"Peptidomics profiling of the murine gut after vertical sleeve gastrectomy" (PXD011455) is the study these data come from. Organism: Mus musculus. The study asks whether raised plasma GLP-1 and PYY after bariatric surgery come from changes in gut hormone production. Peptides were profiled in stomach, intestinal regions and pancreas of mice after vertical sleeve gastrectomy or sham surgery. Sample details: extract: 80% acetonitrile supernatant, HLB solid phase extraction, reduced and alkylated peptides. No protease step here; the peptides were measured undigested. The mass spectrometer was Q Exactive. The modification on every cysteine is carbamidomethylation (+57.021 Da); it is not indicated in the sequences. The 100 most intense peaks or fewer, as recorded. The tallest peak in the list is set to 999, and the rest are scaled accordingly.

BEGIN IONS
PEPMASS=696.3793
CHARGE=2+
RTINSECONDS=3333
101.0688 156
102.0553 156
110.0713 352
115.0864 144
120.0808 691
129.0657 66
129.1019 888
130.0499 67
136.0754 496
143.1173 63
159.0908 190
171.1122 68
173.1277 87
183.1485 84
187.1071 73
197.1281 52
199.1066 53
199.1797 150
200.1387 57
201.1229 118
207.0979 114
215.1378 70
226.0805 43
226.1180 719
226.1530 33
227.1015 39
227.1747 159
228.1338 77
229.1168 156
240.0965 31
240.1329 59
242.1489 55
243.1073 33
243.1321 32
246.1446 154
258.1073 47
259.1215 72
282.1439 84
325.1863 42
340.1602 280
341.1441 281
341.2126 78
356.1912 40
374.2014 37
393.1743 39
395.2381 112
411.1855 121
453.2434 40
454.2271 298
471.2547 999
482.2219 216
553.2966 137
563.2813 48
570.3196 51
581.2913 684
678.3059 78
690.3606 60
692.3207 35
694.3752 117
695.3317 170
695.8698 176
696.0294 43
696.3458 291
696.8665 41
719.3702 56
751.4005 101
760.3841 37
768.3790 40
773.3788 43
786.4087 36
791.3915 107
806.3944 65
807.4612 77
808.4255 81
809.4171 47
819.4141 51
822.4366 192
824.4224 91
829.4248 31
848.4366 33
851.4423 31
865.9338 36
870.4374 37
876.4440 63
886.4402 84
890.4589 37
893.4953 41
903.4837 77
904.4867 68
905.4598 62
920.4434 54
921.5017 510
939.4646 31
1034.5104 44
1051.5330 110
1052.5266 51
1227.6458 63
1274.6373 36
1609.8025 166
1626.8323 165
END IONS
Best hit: ILNPPSEAVPQNL
Chance of being right: 99%
Modifications: none
Explained intensity: 38%
Bond coverage: 7 of 12
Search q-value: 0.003
Species: Mus musculus
Ions assigned:
immonium E 102.0553
a2 199.1797
b2 227.1747
y2-H2O 228.1338
y2-NH3 229.1168
y2 246.1446
int. PPS 282.1439
int. LNP 325.1863
int. PQN 340.1602
b3 341.2126
y3-H2O 356.1912
y3 374.2014
int. PPSE 411.1855
y4-H2O 453.2434
y4-NH3 454.2271
y4 471.2547
int. PPSEA 482.2219
y5-NH3 553.2966
y5 570.3196
int. PPSEAV 581.2913
b7 751.4005
b8 822.4366
b9-H2O 903.4837
b9-H2O 13C 904.4867
b9 921.5017
y10-NH3 1034.5104
y10 1051.5330